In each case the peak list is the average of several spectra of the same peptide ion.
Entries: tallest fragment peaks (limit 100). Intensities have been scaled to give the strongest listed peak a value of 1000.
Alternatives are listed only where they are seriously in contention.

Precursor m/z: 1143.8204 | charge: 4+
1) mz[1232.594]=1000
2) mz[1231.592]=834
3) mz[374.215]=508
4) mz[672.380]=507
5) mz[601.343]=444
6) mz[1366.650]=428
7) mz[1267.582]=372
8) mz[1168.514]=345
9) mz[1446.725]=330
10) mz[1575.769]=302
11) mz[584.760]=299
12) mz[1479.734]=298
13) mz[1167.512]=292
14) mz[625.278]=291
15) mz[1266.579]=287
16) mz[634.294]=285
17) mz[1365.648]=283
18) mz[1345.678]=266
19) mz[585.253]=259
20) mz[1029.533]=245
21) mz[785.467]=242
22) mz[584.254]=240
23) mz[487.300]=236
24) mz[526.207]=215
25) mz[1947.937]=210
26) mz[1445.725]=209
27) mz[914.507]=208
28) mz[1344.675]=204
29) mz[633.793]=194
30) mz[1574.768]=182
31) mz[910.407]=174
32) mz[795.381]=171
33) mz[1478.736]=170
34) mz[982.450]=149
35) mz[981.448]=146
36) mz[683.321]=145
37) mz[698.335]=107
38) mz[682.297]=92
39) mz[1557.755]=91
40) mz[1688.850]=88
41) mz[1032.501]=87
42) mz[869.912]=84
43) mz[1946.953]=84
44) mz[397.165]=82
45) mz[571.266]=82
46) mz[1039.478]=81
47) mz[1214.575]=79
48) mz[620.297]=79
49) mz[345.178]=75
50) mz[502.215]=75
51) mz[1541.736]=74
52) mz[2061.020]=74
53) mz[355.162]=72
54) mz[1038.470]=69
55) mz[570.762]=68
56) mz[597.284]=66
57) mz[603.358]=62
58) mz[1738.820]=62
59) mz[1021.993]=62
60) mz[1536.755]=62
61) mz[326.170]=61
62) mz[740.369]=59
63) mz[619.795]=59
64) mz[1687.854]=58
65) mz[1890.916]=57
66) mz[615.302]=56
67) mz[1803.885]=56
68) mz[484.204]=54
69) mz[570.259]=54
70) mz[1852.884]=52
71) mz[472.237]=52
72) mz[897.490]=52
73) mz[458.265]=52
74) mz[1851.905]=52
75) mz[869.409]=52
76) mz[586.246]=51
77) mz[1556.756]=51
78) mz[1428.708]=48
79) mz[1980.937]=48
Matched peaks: b3 at 397.17; b4 at 526.21; b11^2 at 584.25; b11^2+i at 584.76; b11^2+2i at 585.25; a5 at 597.28; b5 at 625.28; b12^2 at 633.79; b12^2+i at 634.29; b6 at 682.30; b13^2 at 683.32; b7 at 795.38; b17^2 at 869.41; b17^2+i at 869.91; b8 at 910.41; b9 at 981.45; b9+i at 982.45; b10 at 1038.47; b10+i at 1039.48; b11 at 1167.51; b11+i at 1168.51; b12 at 1266.58; b12+i at 1267.58; b13 at 1365.65; b13+i at 1366.65; b14 at 1478.74; b14+i at 1479.73; b35-17^2 at 1852.88
Rank 1: VC[+57.0215]HEVGLDAGEVVIGSDIETLSDDELANLAQRTTLFARLTPM[+15.9949]
Confidence: probable, 85%
Alternatives: another sequence or form (unlikely, 15%)
Modified residues: carbamidomethylation on C2 and oxidation on M42 | Molecular formula: C195H319N53O69S2 | Theoretical neutral mass: 4571.2524 Da | Explained intensity: 41% | Bonds covered: 13 of 41 | Protein match: Magnesium-transporting ATPase, P-type 1 (mgtA, P0ABB8)

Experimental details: Material from Escherichia coli was analysed. Ion dissociation was performed by HCD.